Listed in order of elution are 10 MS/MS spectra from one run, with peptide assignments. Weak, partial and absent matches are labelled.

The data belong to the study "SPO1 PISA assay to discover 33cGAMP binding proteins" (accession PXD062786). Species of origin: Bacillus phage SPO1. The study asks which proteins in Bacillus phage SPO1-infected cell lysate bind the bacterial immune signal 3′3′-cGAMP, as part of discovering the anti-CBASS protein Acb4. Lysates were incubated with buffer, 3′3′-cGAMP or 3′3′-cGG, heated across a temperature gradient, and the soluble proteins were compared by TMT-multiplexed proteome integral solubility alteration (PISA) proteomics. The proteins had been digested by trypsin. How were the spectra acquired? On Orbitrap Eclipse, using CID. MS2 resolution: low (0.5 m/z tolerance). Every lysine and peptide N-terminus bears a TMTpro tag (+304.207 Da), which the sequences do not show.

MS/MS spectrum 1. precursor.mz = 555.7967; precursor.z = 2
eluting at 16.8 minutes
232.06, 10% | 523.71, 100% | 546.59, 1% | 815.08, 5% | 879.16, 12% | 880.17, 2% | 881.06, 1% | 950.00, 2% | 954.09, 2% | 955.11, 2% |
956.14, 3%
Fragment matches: 232.06 is y2 +GR, 879.16 is b6, 880.17 is b6 iso1
Rank 1: GGVVM(ox)DGR
Posterior probability: 60%

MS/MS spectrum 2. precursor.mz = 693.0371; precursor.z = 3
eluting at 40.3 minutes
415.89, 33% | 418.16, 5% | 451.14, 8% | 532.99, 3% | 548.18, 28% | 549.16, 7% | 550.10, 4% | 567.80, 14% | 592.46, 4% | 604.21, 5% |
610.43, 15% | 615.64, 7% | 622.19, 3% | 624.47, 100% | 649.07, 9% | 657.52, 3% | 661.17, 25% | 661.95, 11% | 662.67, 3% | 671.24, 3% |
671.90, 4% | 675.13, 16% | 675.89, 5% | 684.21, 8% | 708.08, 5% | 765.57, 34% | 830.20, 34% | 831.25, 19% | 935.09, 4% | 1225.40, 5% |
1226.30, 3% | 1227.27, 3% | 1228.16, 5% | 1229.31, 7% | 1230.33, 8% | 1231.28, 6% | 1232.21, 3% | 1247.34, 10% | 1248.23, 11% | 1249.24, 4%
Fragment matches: 451.14 is y1 +K, 548.18 is y2 +P, 830.20 is y5 +PAN, 415.89 is y5 2+, 567.80 is b8 2+, 1247.34 is b9 +I, 624.47 is b9 2+, 708.08 is b11 2+ +PA, 765.57 is b12 2+ +N, 1229.31 is b9-H2O, 1230.33 is b9-NH3, 549.16 is y2 iso1, 831.25 is y5 iso1, 1231.28 is b9-NH3 iso1
Rank 1: HAM(ox)GTSDNIPANPK
Posterior probability: 90%

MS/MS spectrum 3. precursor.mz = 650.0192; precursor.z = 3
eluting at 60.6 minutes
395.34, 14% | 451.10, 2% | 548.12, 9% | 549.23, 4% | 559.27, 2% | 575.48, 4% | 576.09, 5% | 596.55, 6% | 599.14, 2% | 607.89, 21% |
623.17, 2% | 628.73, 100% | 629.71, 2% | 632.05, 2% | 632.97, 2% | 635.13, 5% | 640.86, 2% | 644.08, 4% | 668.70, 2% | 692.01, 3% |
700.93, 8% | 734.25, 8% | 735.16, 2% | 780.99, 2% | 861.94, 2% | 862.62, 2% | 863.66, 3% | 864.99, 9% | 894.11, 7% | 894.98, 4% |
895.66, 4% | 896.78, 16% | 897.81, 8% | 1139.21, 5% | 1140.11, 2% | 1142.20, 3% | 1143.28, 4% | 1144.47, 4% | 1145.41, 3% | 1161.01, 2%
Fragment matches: 451.10 is y1 +K, 548.12 is y2 +P, 635.13 is y3 +S, 734.25 is y4 +V, 395.34 is b4 2+, 607.89 is b7 2+ +YM(ox)D, 700.93 is b9 2+ +VS, 628.73 is y8-H2O 2+, 644.08 is precursor-H2O 3+, 549.23 is y2 iso1, 735.16 is y4 iso1
Rank 1: NRVDYM(ox)DVSPK
Posterior probability: 95%

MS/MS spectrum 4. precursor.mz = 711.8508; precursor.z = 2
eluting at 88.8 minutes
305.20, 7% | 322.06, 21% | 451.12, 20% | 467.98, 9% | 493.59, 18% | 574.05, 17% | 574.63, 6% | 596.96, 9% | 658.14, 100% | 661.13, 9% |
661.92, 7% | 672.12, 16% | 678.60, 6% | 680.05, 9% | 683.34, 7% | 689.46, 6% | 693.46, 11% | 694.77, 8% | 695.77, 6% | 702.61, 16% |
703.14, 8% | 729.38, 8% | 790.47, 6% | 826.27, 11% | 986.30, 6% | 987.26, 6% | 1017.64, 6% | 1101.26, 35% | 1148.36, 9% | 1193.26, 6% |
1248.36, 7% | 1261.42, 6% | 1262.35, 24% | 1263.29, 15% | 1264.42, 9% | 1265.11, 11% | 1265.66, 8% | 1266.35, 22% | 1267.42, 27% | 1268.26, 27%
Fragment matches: 322.06 is y2 +FR, 451.12 is y3 +E, 826.27 is y6 +FNN, 467.98 is b1 +Y, 596.96 is b2 +E, 1101.26 is b6, 1248.36 is b7 +F, 661.13 is y5-H2O, 702.61 is precursor-H2O 2+
Rank 1: YEFNNEFR
Posterior probability: 99%

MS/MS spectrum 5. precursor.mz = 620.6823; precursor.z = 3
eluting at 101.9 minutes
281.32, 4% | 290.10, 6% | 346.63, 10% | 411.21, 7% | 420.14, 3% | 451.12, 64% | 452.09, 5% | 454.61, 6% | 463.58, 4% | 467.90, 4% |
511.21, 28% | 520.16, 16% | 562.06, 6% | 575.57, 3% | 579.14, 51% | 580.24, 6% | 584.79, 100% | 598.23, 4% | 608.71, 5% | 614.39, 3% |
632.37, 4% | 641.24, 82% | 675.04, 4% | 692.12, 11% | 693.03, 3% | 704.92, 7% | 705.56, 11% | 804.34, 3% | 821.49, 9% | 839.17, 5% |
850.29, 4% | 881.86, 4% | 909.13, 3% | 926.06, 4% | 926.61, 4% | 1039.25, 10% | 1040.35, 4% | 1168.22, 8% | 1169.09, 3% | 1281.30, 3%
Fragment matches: 451.12 is y1 +K, 579.14 is y2 +Q, 290.10 is y2 2+, 692.12 is y3 +L, 346.63 is y3 2+, 821.49 is y4 +E, 839.17 is b5, 420.14 is b5 2+, 926.06 is b6 +S, 463.58 is b6 2+, 1039.25 is b7 +L, 520.16 is b7 2+, 1168.22 is b8 +E, 584.79 is b8 2+, 1281.30 is b9 +L, 641.24 is b9 2+, 705.56 is b10 2+ +Q, 562.06 is y2-NH3, 804.34 is y4-NH3, 454.61 is b6-H2O 2+, 575.57 is b8-H2O 2+, 511.21 is y6 2+ or b7-H2O 2+, 452.09 is y1 iso1, 580.24 is y2 iso1, 693.03 is y3 iso1, 1040.35 is b7 iso1, 1169.09 is b8 iso1
Rank 1: YQGDASLELQK
Posterior probability: 99%

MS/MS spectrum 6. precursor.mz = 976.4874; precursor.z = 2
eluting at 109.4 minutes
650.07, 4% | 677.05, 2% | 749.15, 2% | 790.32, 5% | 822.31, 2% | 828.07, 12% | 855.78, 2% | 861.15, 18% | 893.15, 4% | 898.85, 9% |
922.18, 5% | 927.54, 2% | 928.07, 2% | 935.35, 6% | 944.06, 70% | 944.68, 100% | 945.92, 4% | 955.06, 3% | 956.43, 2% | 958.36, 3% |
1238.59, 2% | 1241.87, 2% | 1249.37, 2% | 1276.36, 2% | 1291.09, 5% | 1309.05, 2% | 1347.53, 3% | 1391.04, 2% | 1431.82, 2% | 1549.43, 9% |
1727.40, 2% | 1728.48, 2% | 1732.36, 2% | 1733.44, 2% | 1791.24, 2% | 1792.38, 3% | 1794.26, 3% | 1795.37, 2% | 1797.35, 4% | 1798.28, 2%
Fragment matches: no assignments
Rank 1: SEEVM(ox)YQGVLSYAR
Posterior probability: 90%

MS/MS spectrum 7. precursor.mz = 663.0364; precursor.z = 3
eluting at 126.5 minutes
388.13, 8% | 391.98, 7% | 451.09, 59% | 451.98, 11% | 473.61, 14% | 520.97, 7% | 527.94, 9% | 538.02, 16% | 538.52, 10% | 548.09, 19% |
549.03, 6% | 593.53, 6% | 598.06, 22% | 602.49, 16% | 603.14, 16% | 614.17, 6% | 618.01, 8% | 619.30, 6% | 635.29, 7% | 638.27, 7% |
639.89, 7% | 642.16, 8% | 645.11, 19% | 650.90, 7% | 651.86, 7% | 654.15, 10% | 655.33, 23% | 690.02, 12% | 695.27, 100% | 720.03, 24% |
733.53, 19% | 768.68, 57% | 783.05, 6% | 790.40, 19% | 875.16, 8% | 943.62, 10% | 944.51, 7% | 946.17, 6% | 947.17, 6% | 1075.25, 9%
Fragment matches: 451.09 is y1 +K, 598.06 is y2 +F, 655.33 is y3 +G, 783.05 is y4 +Q, 391.98 is y4 2+, 520.97 is y6 2+ +EE, 618.01 is b3 +TVI, 875.16 is b5 +QE, 946.17 is b6 +A, 473.61 is b6 2+, 1075.25 is b7 +E, 538.02 is b7 2+, 603.14 is b8 2+ +E, 695.27 is b10 2+ +QG, 768.68 is b11 2+ +F, 593.53 is b8-H2O 2+, 451.98 is y1 iso1
Rank 1: TVIQEAEEQGFK
Posterior probability: 99%

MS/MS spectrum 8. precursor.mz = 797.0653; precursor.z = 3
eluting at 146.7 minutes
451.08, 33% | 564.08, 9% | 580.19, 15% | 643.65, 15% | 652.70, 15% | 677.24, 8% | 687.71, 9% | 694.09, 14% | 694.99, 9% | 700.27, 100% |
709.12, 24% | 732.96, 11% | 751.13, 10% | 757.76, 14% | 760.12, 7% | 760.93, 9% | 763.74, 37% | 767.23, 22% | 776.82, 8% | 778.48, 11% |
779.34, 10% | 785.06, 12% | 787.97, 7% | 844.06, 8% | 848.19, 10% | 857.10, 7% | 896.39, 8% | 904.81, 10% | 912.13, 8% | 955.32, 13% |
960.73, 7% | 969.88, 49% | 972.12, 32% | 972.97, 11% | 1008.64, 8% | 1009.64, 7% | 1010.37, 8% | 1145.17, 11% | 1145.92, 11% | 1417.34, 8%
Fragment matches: 451.08 is y1 +K, 580.19 is y2 +E, 694.09 is y3 +N, 857.10 is y4 +Y, 972.12 is y5 +D, 652.70 is b8 2+, 1417.34 is b9 +I, 709.12 is b9 2+, 767.23 is b10 2+ +D, 848.19 is b11 2+ +Y, 969.88 is b13 2+ +NE, 677.24 is y3-NH3, 955.32 is y5-NH3, 643.65 is b8-H2O 2+, 700.27 is b9-H2O 2+, 757.76 is b10-H2O 2+, 896.39 is b12-H2O 2+, 960.73 is b13-H2O 2+, 972.97 is y5 iso1
Rank 1: VFFDDQM(ox)TIDYNEK
Posterior probability: 90%

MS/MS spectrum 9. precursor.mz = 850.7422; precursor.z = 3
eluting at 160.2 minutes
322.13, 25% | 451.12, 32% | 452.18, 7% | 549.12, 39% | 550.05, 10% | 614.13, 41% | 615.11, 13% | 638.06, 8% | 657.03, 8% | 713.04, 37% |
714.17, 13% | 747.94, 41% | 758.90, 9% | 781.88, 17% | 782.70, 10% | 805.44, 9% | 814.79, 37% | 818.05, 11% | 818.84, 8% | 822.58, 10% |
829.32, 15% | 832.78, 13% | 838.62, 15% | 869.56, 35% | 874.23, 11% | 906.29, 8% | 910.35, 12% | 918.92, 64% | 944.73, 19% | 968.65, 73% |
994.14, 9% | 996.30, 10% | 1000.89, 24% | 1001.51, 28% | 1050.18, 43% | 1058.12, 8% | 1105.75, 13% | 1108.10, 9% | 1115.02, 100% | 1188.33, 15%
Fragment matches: 322.13 is y2 +FR, 549.12 is y4 +NI, 944.73 is b15 2+, 1001.51 is b16 2+ +I, 1115.02 is b18 2+ +NI, 713.04 is b11-H2O 2+, 906.29 is y7 or y16 2+, 550.05 is y4 iso1
Rank 1: YGLTGTVDDSEDSDEINIFR
Posterior probability: 90%

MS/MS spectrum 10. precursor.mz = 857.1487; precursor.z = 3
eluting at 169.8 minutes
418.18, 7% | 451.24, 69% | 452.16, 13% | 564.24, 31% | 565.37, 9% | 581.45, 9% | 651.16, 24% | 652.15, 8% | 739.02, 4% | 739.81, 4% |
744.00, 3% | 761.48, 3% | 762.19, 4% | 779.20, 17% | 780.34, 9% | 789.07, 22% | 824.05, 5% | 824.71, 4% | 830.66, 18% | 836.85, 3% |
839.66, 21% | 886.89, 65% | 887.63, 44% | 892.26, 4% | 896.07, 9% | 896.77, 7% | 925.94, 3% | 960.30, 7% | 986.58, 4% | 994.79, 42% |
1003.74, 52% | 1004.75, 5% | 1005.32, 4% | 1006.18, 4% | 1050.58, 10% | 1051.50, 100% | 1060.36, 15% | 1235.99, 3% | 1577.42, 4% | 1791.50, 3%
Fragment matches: 451.24 is y1 +K, 564.24 is y2 +I, 651.16 is y3 +S, 779.20 is y4 +Q, 892.26 is y5 +L, 994.79 is y16 2+, 418.18 is b1 +L, 581.45 is b2 +Y, 1005.32 is b7, 739.81 is b11 2+, 789.07 is b12 2+ +V, 839.66 is b13 2+ +T, 896.07 is b14 2+ +L, 960.30 is b15 2+ +Q, 1003.74 is b16 2+ +S, 1060.36 is b17 2+ +I, 761.48 is y4-H2O, 886.89 is b14-H2O 2+, 1051.50 is b17-H2O 2+ or b17-NH3 2+, 452.16 is y1 iso1, 565.37 is y2 iso1, 652.15 is y3 iso1, 780.34 is y4 iso1
Rank 1: LYPNGGVVEDEVTLQSIK
Posterior probability: 90%